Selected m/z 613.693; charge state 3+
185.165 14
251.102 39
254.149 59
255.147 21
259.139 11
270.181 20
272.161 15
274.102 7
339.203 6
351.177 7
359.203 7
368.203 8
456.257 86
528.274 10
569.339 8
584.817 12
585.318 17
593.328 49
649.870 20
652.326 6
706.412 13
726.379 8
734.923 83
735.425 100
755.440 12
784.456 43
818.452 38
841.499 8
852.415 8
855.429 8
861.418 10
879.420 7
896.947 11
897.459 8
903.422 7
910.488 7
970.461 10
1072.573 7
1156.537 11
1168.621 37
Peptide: ASLVGLLPNRPFNAITR 90%
Modified residues: none
Molecular formula: C83H139N25O22
Matched intensity: 61%
Bond coverage: 6 of 16
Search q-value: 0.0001
Residues the ladder does not order: A1-L3, P8-R10, P11-R17
Assigned peaks: y(13)++ M+1 at 735.425, y(13)++ at 734.923, b(3)-H2O at 254.149, y(10)++ at 593.328, y(14)++ at 784.456, y(7) at 818.452, y(10)-NH3 at 1168.621, y(11)++ at 649.870, internal-LVG at 270.181, y(10)-NH3++ M+1 at 585.318, b(3) at 272.161, y(12)++ at 706.412, y(10)-NH3++ at 584.817, y(2)-NH3 at 259.139, internal-PNR at 368.203

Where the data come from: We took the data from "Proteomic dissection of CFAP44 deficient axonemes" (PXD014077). The sample was obtained from Leishmania mexicana MHOM/GT/2001/U1103. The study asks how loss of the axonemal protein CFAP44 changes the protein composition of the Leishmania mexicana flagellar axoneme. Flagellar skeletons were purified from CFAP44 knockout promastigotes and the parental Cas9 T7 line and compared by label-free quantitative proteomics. Recorded for this sample: strain: MHOM/GT/2001/U1103 Cas9 T7; material: flagellar skeletons (axonemes) of promastigotes; genotype: parental (Cas9 T7); extract: detergent- and salt-insoluble flagellar skeleton fraction. Protease: trypsin. Fragmentation was carried out by HCD, with Q Exactive as the instrument.